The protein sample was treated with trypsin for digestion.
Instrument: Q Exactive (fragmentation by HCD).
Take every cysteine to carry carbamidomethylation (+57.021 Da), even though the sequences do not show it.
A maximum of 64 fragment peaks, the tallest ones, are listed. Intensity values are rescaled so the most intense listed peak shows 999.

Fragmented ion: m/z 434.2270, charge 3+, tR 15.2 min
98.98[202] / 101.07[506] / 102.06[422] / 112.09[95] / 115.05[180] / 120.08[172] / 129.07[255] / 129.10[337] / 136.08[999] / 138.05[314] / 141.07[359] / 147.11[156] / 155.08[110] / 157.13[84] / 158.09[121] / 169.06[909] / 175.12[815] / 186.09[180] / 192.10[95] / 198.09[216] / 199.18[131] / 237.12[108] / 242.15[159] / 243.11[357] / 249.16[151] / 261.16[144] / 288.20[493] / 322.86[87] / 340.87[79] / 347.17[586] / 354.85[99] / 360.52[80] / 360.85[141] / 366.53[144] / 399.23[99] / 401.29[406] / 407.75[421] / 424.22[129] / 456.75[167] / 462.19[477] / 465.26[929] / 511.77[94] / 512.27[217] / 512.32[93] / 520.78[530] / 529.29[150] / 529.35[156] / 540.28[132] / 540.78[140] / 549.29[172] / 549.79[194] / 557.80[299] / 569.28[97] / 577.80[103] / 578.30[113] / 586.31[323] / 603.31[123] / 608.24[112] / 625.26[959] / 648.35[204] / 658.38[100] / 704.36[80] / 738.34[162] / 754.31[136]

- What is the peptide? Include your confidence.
  EGGQDREQLLR [firm]

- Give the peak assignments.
  175.12: y1 | 288.20: y2 | 401.29: y3 | 529.35: y4 | 658.38: y5 | 407.75: y6²⁺ | 465.26: y7²⁺ | 529.29: y8²⁺ | 557.80: y9²⁺ | 586.31: y10²⁺ | 158.09: y1-NH3 | 512.32: y4-NH3 | 399.23: y6-NH3²⁺ | 456.75: y7-NH3²⁺ | 520.78: y8-NH3²⁺ | 549.29: y9-NH3²⁺ | 577.80: y10-NH3²⁺ | 169.06: b2-H2O | 754.31: b7-H2O | 102.06: a1 | 115.05: int GG | 186.09: int GQ | 242.15: int QL | 243.11: int GGQ | 101.07: immonium Q | 112.09: immonium R-NH3 | 549.79: y9-NH3²⁺ isotope | 578.30: y10-NH3²⁺ isotope

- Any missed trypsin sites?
  Yes, 1; the enzyme did not cut after R6.

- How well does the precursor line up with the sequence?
  The computed m/z is 434.2250; the error is therefore +4.6 ppm.